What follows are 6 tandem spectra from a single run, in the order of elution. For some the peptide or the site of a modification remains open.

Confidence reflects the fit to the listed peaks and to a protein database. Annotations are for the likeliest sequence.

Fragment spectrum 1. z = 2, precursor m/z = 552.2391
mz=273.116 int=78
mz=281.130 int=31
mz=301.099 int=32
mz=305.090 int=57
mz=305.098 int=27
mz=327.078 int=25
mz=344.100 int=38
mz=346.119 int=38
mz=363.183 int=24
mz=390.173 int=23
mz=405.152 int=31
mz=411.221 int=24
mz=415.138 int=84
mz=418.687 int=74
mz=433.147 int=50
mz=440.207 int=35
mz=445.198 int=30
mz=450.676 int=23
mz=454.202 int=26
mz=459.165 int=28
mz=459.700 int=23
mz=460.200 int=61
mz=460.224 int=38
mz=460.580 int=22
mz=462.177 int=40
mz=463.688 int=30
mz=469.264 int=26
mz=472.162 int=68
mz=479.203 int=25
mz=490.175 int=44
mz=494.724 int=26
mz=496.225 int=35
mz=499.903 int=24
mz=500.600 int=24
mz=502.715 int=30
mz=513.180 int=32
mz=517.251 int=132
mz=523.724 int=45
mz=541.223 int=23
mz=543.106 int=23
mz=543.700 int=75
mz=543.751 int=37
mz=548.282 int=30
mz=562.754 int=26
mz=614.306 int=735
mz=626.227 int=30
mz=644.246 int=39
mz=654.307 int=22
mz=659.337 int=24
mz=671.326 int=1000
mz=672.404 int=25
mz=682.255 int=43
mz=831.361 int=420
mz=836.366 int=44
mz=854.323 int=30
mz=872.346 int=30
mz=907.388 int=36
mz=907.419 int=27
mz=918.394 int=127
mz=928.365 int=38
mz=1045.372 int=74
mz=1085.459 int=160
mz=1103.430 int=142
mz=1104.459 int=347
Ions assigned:
* 363.183 = y3 +MGR
* 517.251 = y5 +GP
* 614.306 = y6 +P
* 671.326 = y7 +G
* 831.361 = y8 +C(cam)
* 918.394 = y9 +S
* 459.700 = y9++
* 523.724 = y11++ +GA
* 273.116 = b4
* 433.147 = b5 +C(cam)
* 490.175 = b6 +G
* 644.246 = b8 +PG
* 872.346 = b10 +PM
* 654.307 = y7-NH3
* 415.138 = b5-H2O
* 472.162 = b6-H2O
* 626.227 = b8-H2O
* 854.323 = b10-H2O
* 405.152 = a5
* 462.177 = a6
* 305.090 = int. SC(cam)G
Proposed peptide: GGASC(cam)GPGPMGR [very strong]

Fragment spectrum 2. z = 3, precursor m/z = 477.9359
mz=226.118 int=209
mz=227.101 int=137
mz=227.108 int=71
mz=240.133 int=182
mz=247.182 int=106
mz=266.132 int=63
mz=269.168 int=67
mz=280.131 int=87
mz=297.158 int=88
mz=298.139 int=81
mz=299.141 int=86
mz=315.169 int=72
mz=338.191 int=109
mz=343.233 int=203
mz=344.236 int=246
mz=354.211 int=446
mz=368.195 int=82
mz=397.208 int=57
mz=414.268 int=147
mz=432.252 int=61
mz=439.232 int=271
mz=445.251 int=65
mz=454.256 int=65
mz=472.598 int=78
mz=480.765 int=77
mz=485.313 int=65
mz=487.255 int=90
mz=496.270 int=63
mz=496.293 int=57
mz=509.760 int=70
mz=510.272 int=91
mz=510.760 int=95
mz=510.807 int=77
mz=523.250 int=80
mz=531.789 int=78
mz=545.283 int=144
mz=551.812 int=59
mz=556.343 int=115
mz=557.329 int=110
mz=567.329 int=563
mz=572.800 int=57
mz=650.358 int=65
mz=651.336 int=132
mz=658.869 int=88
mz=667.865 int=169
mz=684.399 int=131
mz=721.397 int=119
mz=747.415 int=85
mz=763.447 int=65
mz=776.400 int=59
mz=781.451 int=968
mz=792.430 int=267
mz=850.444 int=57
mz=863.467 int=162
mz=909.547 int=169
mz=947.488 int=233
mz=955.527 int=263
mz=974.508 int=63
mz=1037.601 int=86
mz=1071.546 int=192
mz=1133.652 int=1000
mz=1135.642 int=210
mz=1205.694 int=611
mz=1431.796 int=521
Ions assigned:
* 343.233 = y3 +PVK
* 414.268 = y4 +A
* 485.313 = y5 +A
* 556.343 = y6 +A
* 684.399 = y7 +Q
* 781.451 = y8 +P
* 909.547 = y9 +K
* 1037.601 = y10 +Q
* 1205.694 = y12 +AP
* 667.865 = y13++ +E
* 227.101 = b2 +PE
* 298.139 = b3 +A
* 523.250 = b5 +PQ
* 651.336 = b6 +K
* 947.488 = b9 +PQA
* 509.760 = b10++ +A
* 545.283 = b11++ +A
* 658.869 = y13-H2O++
* 280.131 = b3-H2O
* 1071.546 = b11-H2O
* 240.133 = int. AAP
* 354.211 = int. PQK
* 650.358 = int. PQKPQA
Proposed peptide: PEAPQKPQAAAPVK [very strong]

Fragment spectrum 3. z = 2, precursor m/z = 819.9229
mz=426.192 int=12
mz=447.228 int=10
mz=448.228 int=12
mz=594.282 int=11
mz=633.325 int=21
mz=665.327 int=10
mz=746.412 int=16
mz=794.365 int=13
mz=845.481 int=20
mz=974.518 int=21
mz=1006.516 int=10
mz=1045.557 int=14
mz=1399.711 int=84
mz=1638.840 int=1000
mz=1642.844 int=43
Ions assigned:
* 447.228 = y5
* 633.325 = y7 +SV
* 746.412 = y8 +I
* 845.481 = y9 +V
* 974.518 = y10 +E
* 1045.557 = y11 +A
* 1399.711 = y14 +PQE
* 594.282 = b5
* 665.327 = b6 +A
* 794.365 = b7 +E
* 1006.516 = b9 +VI
* 1638.840 = precursor
Proposed peptide: (pyro)-EKPQEAEVISVGTGGR [weak]

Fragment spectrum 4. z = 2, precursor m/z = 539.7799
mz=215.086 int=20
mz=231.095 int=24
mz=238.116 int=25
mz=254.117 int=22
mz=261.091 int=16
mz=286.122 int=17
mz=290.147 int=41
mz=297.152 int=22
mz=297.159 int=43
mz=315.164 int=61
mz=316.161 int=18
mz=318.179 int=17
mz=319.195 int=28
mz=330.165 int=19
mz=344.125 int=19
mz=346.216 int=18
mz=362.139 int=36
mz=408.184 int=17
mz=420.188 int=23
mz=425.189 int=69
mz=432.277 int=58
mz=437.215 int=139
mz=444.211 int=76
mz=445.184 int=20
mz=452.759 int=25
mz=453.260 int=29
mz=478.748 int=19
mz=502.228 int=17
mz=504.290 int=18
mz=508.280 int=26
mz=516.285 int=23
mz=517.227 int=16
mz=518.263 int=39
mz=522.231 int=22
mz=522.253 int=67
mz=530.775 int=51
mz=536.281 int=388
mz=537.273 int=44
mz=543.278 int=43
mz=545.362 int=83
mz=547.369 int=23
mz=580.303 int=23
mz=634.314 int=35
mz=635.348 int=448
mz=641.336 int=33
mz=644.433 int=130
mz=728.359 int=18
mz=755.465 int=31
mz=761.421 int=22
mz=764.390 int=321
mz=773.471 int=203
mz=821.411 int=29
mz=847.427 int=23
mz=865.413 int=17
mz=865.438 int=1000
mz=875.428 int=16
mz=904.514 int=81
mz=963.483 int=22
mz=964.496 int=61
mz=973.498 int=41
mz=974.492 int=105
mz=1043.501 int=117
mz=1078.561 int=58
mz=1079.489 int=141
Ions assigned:
* 290.147 = y2 +DR
* 437.215 = y3 +F
* 536.281 = y4 +V
* 635.348 = y5 +V
* 318.179 = y5++
* 764.390 = y6 +E
* 865.438 = y7 +T
* 964.496 = y8 +V
* 315.164 = b3 +NVT
* 444.211 = b4 +E
* 543.278 = b5 +V
* 420.188 = y3-NH3
* 518.263 = y4-H2O
* 847.427 = y7-H2O
* 297.159 = b3-H2O
* 530.775 = precursor-H2O++
* 231.095 = int. TE
* 330.165 = int. VTE
Proposed peptide: NVTEVVFDR [very strong]

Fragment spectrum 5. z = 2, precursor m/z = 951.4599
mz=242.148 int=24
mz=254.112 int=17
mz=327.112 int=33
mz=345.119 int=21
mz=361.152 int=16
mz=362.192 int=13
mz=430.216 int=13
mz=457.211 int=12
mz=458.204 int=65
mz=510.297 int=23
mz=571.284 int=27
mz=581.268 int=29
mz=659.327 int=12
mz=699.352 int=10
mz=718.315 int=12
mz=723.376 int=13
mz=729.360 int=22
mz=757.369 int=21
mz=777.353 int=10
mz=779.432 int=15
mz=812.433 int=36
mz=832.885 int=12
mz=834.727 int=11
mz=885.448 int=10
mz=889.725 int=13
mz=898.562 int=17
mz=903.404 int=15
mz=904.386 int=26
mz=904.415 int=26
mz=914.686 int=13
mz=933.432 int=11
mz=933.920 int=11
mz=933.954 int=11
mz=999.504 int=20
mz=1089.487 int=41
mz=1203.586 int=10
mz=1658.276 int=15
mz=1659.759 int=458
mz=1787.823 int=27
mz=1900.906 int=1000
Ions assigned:
* 581.268 = y5
* 718.315 = y6 +H
* 903.404 = y9 +GAG
* 1089.487 = y10 +W
* 1659.759 = y15
* 1787.823 = y16 +Q
* 242.148 = b2 +IQ
* 699.352 = b6
* 812.433 = b7 +I
* 1900.906 = precursor
* 327.112 = int. PSC(cam)-H2O
* 345.119 = int. PSC(cam)
* 361.152 = int. SC(cam)I
* 458.204 = int. PSC(cam)I
* 757.369 = int. PSC(cam)IIW
* 904.415 = y9 iso1
Proposed peptide: IQPSC(cam)IIWGAGHYGDAR as its M+1 isotope [moderate]

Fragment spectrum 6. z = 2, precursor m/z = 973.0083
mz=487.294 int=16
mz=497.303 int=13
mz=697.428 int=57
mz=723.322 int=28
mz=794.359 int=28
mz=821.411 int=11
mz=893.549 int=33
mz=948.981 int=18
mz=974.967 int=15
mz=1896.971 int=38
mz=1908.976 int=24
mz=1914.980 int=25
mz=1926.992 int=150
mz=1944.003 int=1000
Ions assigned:
* 487.294 = y4
* 697.428 = y6 +PL
* 893.549 = y8 +PV
* 497.303 = b5
* 723.322 = b7 +SD(al)
* 794.359 = b8 +A
Proposed peptide: VGIQVSDASGNPVPLAQLR + an aluminium ion in place of three protons (+23.958 Da) (site open) [weak]

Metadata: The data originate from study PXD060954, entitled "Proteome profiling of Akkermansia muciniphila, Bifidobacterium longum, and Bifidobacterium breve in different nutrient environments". Organism: Akkermansia muciniphila ATCC BAA-835. Recorded for this sample: strain: ATCC BAA-835; treatment: monoculture; medium: BHI base medium; material: cell pellet; time: 24 h. The digesting enzyme was trypsin. What were the spectra measured on? timsTOF Pro.